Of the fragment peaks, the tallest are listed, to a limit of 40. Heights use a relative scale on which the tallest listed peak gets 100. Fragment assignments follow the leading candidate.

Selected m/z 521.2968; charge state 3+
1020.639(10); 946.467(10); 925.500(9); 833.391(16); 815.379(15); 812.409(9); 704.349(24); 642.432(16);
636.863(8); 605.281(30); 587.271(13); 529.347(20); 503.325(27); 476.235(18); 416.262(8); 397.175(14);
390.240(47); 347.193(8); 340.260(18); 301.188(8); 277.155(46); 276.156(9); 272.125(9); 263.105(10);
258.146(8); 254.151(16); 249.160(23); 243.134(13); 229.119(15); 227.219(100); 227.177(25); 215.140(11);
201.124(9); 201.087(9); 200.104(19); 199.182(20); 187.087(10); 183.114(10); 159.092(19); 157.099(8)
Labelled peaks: int. LI-28 (199.182) | int. EA (201.087) | int. EV-28 (201.124) | int. LE-28 (215.140) | int. LI (227.177) | int. EV (229.119) | int. LE (243.134) | a2 (249.160) | y2-18 (258.146) | y2 (276.156) | b2 (277.155) | int. LIL (340.260) | y3 (347.193) | b3 (390.240) | y4 (476.235) | b4 (503.325) | y5-18 (587.271) | y5 (605.281) | y6 (704.349) | y7-18 (815.379) | y7 (833.391) | y8 (946.467)
Best candidate: LYLILLEVEEAEK
Match confidence: firm, 99%
Runners-up: nothing close
Modified residues: none; Chemical formula: C73H120N14O23; Explained intensity: 58%; From protein: PAT1 homolog 2 (patl2, E7FAC4); Protein positions: 479-491; Species: Danio rerio; Observed mass: 1560.869 Da; Order not fixed by the main ion series: L1-Y2, E12-K13

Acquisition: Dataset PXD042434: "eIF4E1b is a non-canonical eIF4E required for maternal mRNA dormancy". This one is from Danio rerio. Peptides were generated by digestion with trypsin. Fragmentation mode: HCD.